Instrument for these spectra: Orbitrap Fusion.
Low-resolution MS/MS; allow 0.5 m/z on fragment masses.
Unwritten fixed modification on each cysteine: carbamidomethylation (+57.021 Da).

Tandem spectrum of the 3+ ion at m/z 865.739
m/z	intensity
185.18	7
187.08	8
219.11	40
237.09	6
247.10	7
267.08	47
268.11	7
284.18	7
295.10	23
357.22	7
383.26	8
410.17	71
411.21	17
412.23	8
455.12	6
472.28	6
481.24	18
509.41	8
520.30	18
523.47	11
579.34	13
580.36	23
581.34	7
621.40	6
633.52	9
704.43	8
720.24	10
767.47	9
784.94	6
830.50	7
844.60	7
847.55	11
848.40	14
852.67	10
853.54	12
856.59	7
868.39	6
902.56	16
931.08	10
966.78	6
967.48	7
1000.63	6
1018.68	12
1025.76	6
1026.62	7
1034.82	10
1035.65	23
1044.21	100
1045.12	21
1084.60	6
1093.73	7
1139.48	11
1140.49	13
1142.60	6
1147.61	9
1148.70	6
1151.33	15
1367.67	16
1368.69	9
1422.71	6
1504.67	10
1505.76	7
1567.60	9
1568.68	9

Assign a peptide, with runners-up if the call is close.
YMDVPENNQHGYEAGSVALHVEK[+8.0142]
Match confidence: 99%

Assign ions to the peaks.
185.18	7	?
187.08	8	?
219.11	40	?
237.09	6	?
247.10	7	?
267.08	47	a2
268.11	7	?
284.18	7	y2
295.10	23	b2
357.22	7	?
383.26	8	y3
410.17	71	b3
411.21	17	b3 13C
412.23	8	?
455.12	6	?
472.28	6	?
481.24	18	a4
509.41	8	?
520.30	18	y4
523.47	11	?
579.34	13	?
580.36	23	?
581.34	7	?
621.40	6	?
633.52	9	y5
704.43	8	y6
720.24	10	?
767.47	9	?
784.94	6	?
830.50	7	?
844.60	7	?
847.55	11	?
848.40	14	?
852.67	10	?
853.54	12	b15^2
856.59	7	?
868.39	6	?
902.56	16	?
931.08	10	y17^2
966.78	6	?
967.48	7	?
1000.63	6	y10-H2O
1018.68	12	y10
1025.76	6	?
1026.62	7	?
1034.82	10	?
1035.65	23	?
1044.21	100	y19^2
1045.12	21	?
1084.60	6	y20-H2O^2
1093.73	7	y20^2
1139.48	11	?
1140.49	13	?
1142.60	6	?
1147.61	9	y11
1148.70	6	y11 13C
1151.33	15	y21^2
1367.67	16	y13
1368.69	9	y13 13C
1422.71	6	?
1504.67	10	y14
1505.76	7	y14 13C
1567.60	9	?
1568.68	9	?